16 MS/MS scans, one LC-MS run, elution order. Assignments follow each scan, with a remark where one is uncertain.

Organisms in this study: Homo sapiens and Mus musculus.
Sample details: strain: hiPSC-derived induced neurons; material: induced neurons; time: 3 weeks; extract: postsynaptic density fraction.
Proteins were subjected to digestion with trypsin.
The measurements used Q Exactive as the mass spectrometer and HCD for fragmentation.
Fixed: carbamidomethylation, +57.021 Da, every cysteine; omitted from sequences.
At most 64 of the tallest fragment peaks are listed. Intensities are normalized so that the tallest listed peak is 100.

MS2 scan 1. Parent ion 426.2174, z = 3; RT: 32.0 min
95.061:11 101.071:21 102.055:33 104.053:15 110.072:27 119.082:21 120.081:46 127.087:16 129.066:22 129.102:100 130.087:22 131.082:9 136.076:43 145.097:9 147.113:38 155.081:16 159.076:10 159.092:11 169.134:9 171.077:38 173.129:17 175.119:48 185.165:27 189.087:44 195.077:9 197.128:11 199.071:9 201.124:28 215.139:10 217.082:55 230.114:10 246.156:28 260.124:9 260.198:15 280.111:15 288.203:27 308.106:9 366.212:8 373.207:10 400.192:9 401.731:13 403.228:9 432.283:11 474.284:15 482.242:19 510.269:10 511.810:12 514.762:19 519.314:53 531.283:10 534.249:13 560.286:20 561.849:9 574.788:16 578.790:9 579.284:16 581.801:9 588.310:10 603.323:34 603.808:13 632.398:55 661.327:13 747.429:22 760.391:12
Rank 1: TQEDAKEWLR via the M+1 peak - 99%
Molecular formula: C55H86N16O19 | Source protein: Neuron navigator 2 (NAV2, Q8IVL1)
Interpreted peaks: 101.071: immonium Q; 102.055: immonium E; 159.092: immonium W; 175.119: y1; 230.114: b2; 288.203: y2; 366.212: y5++; 401.731: y6++; 474.284: y3; 514.762: y8-H2O++; 578.790: y9-H2O++; 579.284: y9-NH3++; 603.323: y4

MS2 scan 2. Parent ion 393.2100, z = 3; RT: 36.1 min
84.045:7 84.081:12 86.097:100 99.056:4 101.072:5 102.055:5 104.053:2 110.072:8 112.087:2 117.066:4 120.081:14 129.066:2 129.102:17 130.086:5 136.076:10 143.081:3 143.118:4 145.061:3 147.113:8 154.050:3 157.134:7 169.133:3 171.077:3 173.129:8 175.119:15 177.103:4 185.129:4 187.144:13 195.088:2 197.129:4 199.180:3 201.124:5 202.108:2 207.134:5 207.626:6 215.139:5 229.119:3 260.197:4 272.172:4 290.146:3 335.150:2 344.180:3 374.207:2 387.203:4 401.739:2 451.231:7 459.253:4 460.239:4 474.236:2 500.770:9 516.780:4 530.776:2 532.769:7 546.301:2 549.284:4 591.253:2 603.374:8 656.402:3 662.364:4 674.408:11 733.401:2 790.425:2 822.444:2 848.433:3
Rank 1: GSLEQIMKDR via the M+1 peak - 85%; another sequence or form - 15%
Molecular formula: C48H85N15O17S
Interpreted peaks: 84.045: immonium E-H2O; 84.081: immonium K-NH3; 86.097: immonium L/I; 101.072: immonium Q; 102.055: immonium E; 104.053: immonium M; 112.087: immonium R-NH3; 117.066: a2; 145.061: b2; 175.119: y1; 290.146: y2; 451.231: y7-H2O++; 460.239: y7++; 516.780: y8++; 549.284: y4; 662.364: y5; 790.425: y6

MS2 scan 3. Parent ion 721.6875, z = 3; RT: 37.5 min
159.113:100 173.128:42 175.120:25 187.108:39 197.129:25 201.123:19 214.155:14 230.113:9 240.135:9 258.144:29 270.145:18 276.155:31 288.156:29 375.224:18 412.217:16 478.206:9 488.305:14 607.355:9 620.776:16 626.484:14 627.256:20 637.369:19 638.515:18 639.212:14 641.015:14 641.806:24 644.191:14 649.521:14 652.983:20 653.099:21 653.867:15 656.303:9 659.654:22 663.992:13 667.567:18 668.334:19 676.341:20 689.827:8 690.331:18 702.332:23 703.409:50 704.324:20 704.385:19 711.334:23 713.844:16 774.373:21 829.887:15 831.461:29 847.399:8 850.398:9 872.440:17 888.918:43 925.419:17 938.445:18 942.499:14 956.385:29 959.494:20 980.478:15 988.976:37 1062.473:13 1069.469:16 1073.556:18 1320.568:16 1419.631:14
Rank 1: SVTVTQKVEEHE(me)ETFEEK - 30%; SVTVTQKVEEHEE(me)TFEEK - 30%; SVTVTQKVEEHEETFE(me)EK - 30%
The fragments leave the site open.
Interpreted peaks, taking the likeliest candidate: 159.113: a2; 187.108: b2; 258.144: y2-H2O; 270.145: b3-H2O; 276.155: y2; 288.156: b3; 659.654: y16+++; 774.373: y12++; 829.887: y13-NH3++; 888.918: y14++; 925.419: y7; 938.445: y15++; 988.976: y16++; 1062.473: y8; 1320.568: y10; 1419.631: y11

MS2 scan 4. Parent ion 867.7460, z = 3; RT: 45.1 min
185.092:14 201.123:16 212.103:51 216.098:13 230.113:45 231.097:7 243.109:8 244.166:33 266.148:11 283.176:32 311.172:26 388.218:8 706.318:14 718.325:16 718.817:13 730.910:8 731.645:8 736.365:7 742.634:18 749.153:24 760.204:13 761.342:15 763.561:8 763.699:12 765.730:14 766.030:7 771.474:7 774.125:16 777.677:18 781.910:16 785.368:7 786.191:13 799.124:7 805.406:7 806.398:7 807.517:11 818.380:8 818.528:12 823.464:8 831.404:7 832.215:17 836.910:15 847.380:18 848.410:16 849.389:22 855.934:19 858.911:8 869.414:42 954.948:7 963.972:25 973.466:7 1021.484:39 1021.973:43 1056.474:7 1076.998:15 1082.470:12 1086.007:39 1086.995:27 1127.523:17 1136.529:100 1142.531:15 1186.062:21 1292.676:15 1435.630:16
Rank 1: GATVTEDSETSTESFQKEATLGSPK via the M+1 peak - 90%
Molecular formula: C108H174N28O46 | Source protein: Ankyrin-2 (ANK2, Q01484)
Interpreted peaks: 185.092: internal-SP; 201.123: internal-TV; 212.103: b3-H2O; 230.113: b3; 231.097: internal-TE; 244.166: y2; 311.172: b4-H2O; 388.218: y4; 761.342: b8; 805.406: y15++; 848.410: y24+++; 855.934: y16++; 963.972: y18++; 1021.484: y19++; 1076.998: y20-H2O++; 1086.007: y20++; 1127.523: y21-H2O++; 1136.529: y21++; 1186.062: y22++; 1292.676: y12

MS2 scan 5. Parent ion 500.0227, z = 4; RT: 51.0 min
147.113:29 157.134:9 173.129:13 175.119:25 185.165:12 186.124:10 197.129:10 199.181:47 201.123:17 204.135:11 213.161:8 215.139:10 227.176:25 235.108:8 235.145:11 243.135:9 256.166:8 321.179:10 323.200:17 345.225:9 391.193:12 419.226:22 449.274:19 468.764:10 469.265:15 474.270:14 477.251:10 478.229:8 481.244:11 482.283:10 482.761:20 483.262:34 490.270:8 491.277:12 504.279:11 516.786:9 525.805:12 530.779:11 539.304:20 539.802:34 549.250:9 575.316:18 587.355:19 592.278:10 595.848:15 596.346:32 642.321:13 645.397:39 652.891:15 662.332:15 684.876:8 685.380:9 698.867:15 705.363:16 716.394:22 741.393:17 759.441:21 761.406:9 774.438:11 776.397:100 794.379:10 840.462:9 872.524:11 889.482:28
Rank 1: MGVGKLEM(ox)YVLNPVKSSK via the M+1 peak - 70%; M(ox)GVGKLEMYVLNPVKSSK via the M+1 peak - 20%
The fragments leave the site open.
Interpreted peaks, taking the likeliest candidate: 147.113: y1; 321.179: y3; 323.200: y6++; 449.274: y4; 645.397: y6; 759.441: y7; 872.524: y8

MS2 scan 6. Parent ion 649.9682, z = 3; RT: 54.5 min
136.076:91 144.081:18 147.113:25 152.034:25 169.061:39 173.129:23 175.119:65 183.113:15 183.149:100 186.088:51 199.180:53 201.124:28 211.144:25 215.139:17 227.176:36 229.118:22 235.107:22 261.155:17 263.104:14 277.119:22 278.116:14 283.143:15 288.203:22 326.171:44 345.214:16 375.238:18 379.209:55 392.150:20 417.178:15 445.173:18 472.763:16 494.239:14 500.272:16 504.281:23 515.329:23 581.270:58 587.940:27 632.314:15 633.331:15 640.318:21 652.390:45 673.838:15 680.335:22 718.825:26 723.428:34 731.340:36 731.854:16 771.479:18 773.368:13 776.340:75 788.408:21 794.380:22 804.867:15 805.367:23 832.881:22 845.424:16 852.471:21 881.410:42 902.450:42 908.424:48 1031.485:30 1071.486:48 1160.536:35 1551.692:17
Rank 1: GQPIDFEEEGGHFESIR via the M+1 peak - 99%
Molecular formula: C85H123N23O30 | Source protein: Contactin-5 (CNTN5, O94779)
Interpreted peaks: 169.061: b2-NH3; 175.119: y1; 186.088: b2; 283.143: b3; 288.203: y2; 326.171: internal-PID; 375.238: y3; 504.281: y4; 587.940: y15+++; 633.331: y5-H2O; 718.825: y12++; 776.340: y13++; 788.408: y6; 832.881: y14++; 845.424: y7; 881.410: y15++; 902.450: y8; 1031.485: y9; 1160.536: y10

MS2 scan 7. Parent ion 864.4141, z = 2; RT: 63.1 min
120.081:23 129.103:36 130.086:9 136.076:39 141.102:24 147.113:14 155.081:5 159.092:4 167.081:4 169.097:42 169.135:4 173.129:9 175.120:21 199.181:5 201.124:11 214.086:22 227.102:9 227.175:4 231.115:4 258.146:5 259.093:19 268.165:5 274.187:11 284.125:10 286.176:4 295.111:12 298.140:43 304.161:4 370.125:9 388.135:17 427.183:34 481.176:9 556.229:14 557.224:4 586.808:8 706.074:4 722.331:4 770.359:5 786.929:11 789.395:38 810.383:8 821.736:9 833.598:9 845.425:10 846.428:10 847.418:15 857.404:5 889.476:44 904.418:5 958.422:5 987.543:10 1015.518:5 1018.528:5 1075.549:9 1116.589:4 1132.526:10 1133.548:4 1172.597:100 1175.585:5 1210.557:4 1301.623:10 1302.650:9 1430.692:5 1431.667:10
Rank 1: (+26)-AAEEEPGEPFEIVER - 85%; another sequence or form - 15%
Source protein: Ankyrin-2 (ANK2, Q01484)
Interpreted peaks: 120.081: immonium F; 141.102: a2; 155.081: internal-PG; 169.097: b2; 175.120: y1; 227.102: internal-EP; 259.093: internal-EE; 284.125: internal-EPG; 298.140: b3; 304.161: y2; 370.125: internal-EEE-H2O; 388.135: internal-EEE; 427.183: b4; 556.229: b5; 586.808: y10++; 889.476: y7; 1018.528: y8; 1075.549: y9; 1172.597: y10; 1301.623: y11; 1430.692: y12

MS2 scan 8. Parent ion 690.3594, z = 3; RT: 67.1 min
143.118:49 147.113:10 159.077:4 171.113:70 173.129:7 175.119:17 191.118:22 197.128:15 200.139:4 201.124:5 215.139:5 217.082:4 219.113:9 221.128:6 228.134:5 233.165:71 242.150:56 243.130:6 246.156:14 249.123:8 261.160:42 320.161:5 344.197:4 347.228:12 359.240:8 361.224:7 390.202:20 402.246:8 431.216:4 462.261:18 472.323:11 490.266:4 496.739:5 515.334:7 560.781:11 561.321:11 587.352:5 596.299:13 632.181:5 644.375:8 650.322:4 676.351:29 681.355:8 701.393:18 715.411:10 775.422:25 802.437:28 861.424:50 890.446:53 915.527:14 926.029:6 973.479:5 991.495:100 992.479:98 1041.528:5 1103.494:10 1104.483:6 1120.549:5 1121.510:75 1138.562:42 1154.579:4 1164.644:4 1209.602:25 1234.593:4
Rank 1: not identified

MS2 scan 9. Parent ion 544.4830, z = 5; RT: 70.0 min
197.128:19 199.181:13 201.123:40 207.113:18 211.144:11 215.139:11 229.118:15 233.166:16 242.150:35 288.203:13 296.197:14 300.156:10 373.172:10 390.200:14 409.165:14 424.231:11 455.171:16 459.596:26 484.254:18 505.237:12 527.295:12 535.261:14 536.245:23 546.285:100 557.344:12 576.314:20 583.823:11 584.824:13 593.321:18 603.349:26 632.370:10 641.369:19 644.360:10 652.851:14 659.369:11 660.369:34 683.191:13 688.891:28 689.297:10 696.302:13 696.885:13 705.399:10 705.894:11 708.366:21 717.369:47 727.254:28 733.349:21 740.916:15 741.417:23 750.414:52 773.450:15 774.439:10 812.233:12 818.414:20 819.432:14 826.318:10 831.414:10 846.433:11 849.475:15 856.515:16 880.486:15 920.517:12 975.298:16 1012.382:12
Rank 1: SN(deam)HEEEVADLLAQIQASHITVERK - 80%; another sequence or form - 20%
Interpreted peaks: 576.314: y10-NH3++; 584.824: y10++; 632.370: y5; 641.369: y11++; 696.885: y12-NH3++; 705.399: y12++; 727.254: b6; 740.916: y13++; 741.417: y13++ M+1; 826.318: b7; 1012.382: b9

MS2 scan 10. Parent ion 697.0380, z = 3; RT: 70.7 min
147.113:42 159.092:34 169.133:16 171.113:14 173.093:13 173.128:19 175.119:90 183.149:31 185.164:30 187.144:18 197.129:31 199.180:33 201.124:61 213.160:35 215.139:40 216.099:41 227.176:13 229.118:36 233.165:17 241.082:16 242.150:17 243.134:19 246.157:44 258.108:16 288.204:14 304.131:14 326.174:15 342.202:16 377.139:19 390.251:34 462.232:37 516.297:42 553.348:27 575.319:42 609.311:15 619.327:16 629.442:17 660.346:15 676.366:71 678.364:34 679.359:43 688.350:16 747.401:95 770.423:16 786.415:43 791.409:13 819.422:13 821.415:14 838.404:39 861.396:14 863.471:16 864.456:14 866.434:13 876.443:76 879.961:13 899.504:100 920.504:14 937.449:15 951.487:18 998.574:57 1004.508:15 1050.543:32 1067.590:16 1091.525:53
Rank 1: (+26)-LLHPSPDLVSQEATLSEAR - 60%; another sequence or form - 40%
Interpreted peaks: 173.093: internal-AT; 173.128: internal-LS-CO; 175.119: y1; 185.164: internal-LV-CO; 187.144: internal-TL-CO; 197.129: internal-TL-H2O; 201.124: internal-LS; 213.160: internal-LV; 215.139: internal-TL; 216.099: internal-SQ; 229.118: internal-DL; 246.157: y2; 258.108: internal-QE; 326.174: internal-PDL; 390.251: b3; 462.232: y4; 575.319: y5; 676.366: y6; 747.401: y7; 786.415: b7; 876.443: y8; 899.504: b8; 998.574: b9; 1004.508: y9; 1067.590: b10-H2O; 1091.525: y10

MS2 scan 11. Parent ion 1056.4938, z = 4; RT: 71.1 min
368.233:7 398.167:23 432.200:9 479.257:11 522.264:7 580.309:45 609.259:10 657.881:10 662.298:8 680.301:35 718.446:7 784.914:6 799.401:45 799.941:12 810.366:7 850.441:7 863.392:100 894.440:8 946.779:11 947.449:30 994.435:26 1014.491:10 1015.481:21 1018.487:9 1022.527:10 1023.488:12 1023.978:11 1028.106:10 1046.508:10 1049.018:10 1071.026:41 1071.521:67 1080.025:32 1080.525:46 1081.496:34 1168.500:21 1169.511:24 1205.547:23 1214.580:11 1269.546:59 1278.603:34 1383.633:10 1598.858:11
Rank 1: DLIHTPLTMPANQHTCQSIPGDQPN(deam)AITSSMPEDSLM(ox)R via the M+2 peak - 45%; DLIHTPLTMPANQHTCQSIPGDQPNAITSSMPEDSLM(ox)R via the M+3 peak - 40%
The extra dalton could be deamidation or an isotope peak.
Source protein: G protein-regulated inducer of neurite outgrowth 3 (GPRIN3, Q6ZVF9)
Interpreted peaks, taking the likeliest candidate: 398.167: internal-PGDQ; 432.200: y7++; 479.257: b4; 522.264: y4; 580.309: b5; 863.392: y7; 994.435: y8; 1018.487: b28+++; 1022.527: b9; 1023.488: b18++; 1071.026: b19-H2O++; 1071.521: b19-NH3++; 1080.025: b19++; 1080.525: b19++ M+1; 1168.500: y10; 1169.511: y10 M+1; 1205.547: y11-CH4SO; 1214.580: b22++; 1269.546: y11; 1278.603: b23++

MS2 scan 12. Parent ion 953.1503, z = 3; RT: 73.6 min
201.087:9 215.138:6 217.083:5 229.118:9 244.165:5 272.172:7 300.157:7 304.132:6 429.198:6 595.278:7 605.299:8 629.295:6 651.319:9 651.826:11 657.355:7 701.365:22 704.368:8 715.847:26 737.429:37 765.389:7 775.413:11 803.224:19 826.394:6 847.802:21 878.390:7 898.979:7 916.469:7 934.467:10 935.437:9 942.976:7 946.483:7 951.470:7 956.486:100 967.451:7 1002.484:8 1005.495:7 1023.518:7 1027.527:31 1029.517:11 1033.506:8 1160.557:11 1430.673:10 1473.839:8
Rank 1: VDTECKGVIDLAEVEAVAPGTPTMGAPK via the M+2 peak - 90%
Molecular formula: C122H203N31O43S2 | Source protein: Myotubularin-related protein 5 (SBF1, O95248)
Interpreted peaks: 201.087: internal-AE; 217.083: internal-DT; 229.118: internal-ID; 244.165: y2; 300.157: internal-DLA; 429.198: internal-DLAE; 651.319: b12++; 651.826: b12++ M+1; 701.365: y7; 704.368: y15-H2O++; 715.847: b13++; 765.389: b14++; 946.483: precursor-H2O+++; 956.486: y10; 1002.484: b9; 1027.527: y11; 1430.673: b13

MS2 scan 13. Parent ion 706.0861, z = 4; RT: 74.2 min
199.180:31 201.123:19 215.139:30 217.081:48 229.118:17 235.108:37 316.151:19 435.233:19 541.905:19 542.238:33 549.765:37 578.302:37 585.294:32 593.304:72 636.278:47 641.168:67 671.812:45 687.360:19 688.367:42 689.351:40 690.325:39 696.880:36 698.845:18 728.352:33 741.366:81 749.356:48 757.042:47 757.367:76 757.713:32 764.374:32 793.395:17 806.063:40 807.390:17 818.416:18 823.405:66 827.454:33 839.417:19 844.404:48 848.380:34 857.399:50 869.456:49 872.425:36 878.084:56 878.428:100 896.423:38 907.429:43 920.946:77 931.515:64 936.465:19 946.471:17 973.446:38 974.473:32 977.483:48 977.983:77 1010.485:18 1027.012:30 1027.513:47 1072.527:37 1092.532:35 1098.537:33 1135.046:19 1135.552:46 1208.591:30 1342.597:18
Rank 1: TSTDFSEVIKQ(deam)ELEDNDKYQQFR - 45%; TSTDFSEVIKQELEDNDKYQQFR via the M+1 peak - 45%
The extra dalton could be deamidation or an isotope peak.
Interpreted peaks, taking the likeliest candidate: 316.151: internal-SEV; 435.233: y6++; 549.765: y8++; 578.302: y4; 671.812: y10++; 728.352: y11++; 741.366: y5; 757.367: y18+++; 848.380: y13-H2O++; 857.399: y13++; 869.456: y6; 878.428: y21+++; 907.429: y22+++; 977.983: y15++; 1027.513: y16++; 1098.537: y8; 1135.552: y18++; 1342.597: y10

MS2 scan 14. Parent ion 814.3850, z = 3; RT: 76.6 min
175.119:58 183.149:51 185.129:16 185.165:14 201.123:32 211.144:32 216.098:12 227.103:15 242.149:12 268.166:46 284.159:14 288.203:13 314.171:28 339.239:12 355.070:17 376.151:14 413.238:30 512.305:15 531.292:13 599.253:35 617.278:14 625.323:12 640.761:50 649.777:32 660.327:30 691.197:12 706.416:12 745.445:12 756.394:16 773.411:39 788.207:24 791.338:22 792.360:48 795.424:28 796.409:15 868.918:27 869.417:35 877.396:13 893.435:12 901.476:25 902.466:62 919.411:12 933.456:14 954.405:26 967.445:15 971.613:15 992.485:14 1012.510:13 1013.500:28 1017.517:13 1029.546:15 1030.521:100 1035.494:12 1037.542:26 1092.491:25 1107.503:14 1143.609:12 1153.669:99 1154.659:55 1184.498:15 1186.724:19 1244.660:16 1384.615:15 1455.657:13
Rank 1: HNHDLSSYQDTIQQ(deam)LENELR - 70%; HNHDLSSYQDTIQ(deam)QLENELR - 30%
The fragments leave the site open.
Interpreted peaks, taking the likeliest candidate: 175.119: y1; 288.203: y2; 531.292: y4; 599.253: b10++; 617.278: b5; 640.761: b11-H2O++; 649.777: b11++; 660.327: y5; 756.394: y6-NH3; 773.411: y6; 791.338: b7; 869.417: y14++; 902.466: y7; 954.405: b8; 1012.510: y8-H2O; 1013.500: y8-NH3; 1030.521: y8; 1143.609: y9; 1244.660: y10

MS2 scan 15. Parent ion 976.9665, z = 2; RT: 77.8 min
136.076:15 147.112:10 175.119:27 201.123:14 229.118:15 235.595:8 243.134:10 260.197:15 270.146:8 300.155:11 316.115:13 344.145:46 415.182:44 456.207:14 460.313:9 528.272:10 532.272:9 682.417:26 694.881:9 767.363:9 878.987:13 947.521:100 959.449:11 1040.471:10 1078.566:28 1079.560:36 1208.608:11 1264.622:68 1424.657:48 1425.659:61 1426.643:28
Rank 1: VEDALCGEMPFQDSILK via the M+1 peak - 99%
Molecular formula: C84H134N20O29S2 | Source protein: Thrombospondin type-1 domain-containing protein 7B (THSD7B, Q9C0I4)
Interpreted peaks: 147.112: y1; 201.123: a2; 229.118: b2; 260.197: y2; 300.155: internal-DAL; 316.115: internal-EDA; 344.145: b3; 415.182: b4; 460.313: y4; 528.272: b5; 947.521: y8; 1078.566: y9; 1264.622: y11; 1424.657: y12; 1425.659: y12 M+1

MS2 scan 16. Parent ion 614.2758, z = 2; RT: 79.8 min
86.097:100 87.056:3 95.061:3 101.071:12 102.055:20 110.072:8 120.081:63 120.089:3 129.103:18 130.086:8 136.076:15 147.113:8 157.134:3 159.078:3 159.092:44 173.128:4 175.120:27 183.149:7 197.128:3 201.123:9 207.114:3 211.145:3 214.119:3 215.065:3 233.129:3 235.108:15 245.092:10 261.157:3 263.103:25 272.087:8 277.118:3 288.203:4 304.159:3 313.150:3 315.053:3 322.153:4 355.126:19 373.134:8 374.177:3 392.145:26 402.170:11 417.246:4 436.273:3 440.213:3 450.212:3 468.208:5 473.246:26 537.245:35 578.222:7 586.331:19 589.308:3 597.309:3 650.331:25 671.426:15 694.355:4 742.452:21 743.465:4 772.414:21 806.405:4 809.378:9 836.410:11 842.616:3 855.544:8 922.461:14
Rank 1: (fo)-SFEWLSQM(ox)R - 85%; S(fo)FEWLSQM(ox)R - 5%
The fragments leave the site open.
Molecular formula: C54H78N14O17S
Interpreted peaks, taking the likeliest candidate: 86.097: immonium L/I; 101.071: immonium Q; 102.055: immonium E; 120.081: immonium F; 159.092: immonium W; 173.128: internal-LS-CO; 175.120: y1; 201.123: internal-LS; 235.108: a2; 245.092: b2-H2O; 263.103: b2; 277.118: internal-FE; 322.153: y2; 392.145: b3; 450.212: y3; 473.246: y4-CH4SO; 537.245: y4; 578.222: b4; 586.331: y5-CH4SO; 650.331: y5; 772.414: y6-CH4SO; 836.410: y6